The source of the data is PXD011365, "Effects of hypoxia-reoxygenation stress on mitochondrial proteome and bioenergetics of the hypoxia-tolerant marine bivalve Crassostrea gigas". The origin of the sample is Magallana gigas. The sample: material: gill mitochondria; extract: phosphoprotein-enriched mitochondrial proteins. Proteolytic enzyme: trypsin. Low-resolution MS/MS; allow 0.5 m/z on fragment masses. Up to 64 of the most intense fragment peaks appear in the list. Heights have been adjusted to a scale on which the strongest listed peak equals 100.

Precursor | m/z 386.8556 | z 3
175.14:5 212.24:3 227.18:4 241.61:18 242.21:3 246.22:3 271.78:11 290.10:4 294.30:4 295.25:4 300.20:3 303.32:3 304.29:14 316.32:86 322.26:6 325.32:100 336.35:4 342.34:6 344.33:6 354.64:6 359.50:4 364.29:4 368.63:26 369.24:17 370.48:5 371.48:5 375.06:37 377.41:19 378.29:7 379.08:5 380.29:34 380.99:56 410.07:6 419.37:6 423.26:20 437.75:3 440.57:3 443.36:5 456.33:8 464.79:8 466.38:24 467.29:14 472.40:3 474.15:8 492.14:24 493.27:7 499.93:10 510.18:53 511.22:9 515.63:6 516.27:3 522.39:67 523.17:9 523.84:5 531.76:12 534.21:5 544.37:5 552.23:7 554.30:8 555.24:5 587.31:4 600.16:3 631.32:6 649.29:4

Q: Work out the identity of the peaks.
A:
175.14 → y1
304.29 → b6(2+)
322.26 → y2
325.32 → y5(2+)
368.63 → b7(2+)
380.99 → parent-18(3+)
423.26 → y3
510.18 → b5
511.22 → b5 M+1
522.39 → y9(2+)
552.23 → y4
649.29 → y5

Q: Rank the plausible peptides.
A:
#1 DGHSIPETFR	99%

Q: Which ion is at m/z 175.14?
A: m/z 175.14: y1, the last residue (R), charge 1+.

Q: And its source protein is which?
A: Uncharacterized protein (A0A8W8LX14), residues 28 to 37 (not unique: other genes encoding it, 2).